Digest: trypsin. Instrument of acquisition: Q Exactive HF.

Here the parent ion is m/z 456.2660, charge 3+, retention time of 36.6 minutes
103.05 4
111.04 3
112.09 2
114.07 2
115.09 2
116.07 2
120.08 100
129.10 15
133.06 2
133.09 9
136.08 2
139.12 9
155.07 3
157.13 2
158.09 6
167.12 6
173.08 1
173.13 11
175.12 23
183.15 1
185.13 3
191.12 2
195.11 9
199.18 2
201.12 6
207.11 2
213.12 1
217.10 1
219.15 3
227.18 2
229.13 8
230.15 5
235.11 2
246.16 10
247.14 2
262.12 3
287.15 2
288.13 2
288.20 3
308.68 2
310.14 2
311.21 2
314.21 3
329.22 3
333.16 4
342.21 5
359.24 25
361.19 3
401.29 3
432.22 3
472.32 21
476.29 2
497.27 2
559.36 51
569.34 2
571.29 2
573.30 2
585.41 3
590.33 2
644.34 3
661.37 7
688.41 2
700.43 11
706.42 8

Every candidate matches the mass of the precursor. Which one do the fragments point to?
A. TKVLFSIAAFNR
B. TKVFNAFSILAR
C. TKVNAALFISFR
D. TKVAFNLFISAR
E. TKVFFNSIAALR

B, i.e. TKVFNAFSILAR.

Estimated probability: 98%
Explained peaks:
ion	m/z
imm. R-NH3	112.09
imm. F	120.08
internal LA-CO	157.13
y1-NH3	158.09
internal SI-CO	173.13
y1	175.12
internal LA	185.13
internal IL-CO	199.18
internal SI	201.12
internal FS-CO	207.11
b2-NH3	213.12
internal FS-H2O	217.10
internal VF-CO	219.15
internal IL	227.18
y2-NH3	229.13
b2	230.15
internal FS	235.11
y2	246.16
internal VF	247.14
internal FN	262.12
b5-NH3++	287.15
b3-H2O	311.21
internal SIL	314.21
b3	329.22
internal FNA	333.16
y3-NH3	342.21
y3	359.24
internal VFN	361.19
internal VFNA	432.22
y4	472.32
b4	476.29
y5	559.36
b5-NH3	573.30
b5	590.33
b6-NH3	644.34
b6	661.37
y6-H2O	688.41
y6	706.42